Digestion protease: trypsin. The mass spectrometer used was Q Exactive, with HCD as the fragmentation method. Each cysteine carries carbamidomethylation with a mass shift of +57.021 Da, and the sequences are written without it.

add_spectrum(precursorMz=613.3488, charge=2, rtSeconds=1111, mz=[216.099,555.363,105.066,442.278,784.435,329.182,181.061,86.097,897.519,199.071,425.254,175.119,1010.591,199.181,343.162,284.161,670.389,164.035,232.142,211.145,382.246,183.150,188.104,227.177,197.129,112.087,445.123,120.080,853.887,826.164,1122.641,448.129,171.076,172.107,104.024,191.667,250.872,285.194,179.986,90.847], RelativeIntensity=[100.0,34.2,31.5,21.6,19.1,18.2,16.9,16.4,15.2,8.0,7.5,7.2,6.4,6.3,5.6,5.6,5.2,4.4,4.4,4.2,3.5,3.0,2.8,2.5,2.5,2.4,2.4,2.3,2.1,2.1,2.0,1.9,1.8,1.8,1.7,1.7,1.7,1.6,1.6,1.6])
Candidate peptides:
- SQIINDLPLGR - 99%
Modified residues: none
Chemical formula: C53H92N16O17
Precursor mass error: +0.3 ppm
Bond coverage: 7 of 10
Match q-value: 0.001
Precursor neutral mass: 1224.683 Da
Ions assigned: 175.119 = y_1 +R; 232.142 = y_2 +G; 442.278 = y_4 +PL; 555.363 = y_5 +L; 670.389 = y_6 +D; 897.519 = y_8 +IN; 1010.591 = y_9 +I; 216.099 = b_2 +SQ; 329.182 = b_3 +I; 425.254 = y_4-NH3; 199.071 = b_2-NH3; 188.104 = a_2; 183.150 = internal LP-CO; 199.181 = internal II-CO; 211.145 = internal LP; 227.177 = internal II; 343.162 = internal IND; 86.097 = imm. L/I; 112.087 = imm. R-NH3